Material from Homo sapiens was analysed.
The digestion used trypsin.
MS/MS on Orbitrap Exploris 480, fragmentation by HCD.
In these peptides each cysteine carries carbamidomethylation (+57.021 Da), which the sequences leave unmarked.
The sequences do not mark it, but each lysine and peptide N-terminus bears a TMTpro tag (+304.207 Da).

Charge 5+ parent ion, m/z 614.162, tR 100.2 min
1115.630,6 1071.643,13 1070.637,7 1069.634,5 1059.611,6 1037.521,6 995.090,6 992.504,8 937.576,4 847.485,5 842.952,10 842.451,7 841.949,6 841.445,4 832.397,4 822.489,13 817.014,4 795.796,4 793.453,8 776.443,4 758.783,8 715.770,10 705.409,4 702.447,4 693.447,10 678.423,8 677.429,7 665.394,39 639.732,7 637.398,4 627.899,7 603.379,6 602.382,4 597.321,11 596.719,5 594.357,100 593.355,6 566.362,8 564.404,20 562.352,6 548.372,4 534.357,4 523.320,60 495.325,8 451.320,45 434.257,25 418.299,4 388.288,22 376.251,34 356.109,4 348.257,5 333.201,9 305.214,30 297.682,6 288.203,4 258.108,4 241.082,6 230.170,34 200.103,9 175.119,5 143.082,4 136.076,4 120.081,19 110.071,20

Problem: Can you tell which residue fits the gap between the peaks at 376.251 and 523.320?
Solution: Gap 147.069: phenylalanine (F), residue mass 147.068.

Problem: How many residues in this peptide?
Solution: 16 residues in total.

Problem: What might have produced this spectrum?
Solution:
  AFAAQEDLEKTKEELK (confidence 0.99)

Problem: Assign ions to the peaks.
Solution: y1 451.320, y2 564.404, y3 693.447, y4 822.489, y5++ 627.899, y6++ 678.423, y7+++ 596.719, y8+++ 639.732, y9+++ 677.429, y10+++ 715.770, y11+++ 758.783, b1 376.251, b2 523.320, b3 594.357, b4 665.394, b5 793.453, b7 1037.521, a1 348.257, a2 495.325, a3 566.362, a4 637.398, internal-AA 143.082, internal-AQ 200.103, internal-QE 258.108, internal-KT 534.357, internal-EK 562.352, imm(F) 120.081, whole tag 305.214

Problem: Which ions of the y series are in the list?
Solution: y1, y2, y3, y4, y5, y6, y7, y8, y9, y10 and y11.

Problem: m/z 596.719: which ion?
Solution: Peak m/z 596.719 -> y7+++: the last 7 residues (KTKEELK), charge 3+.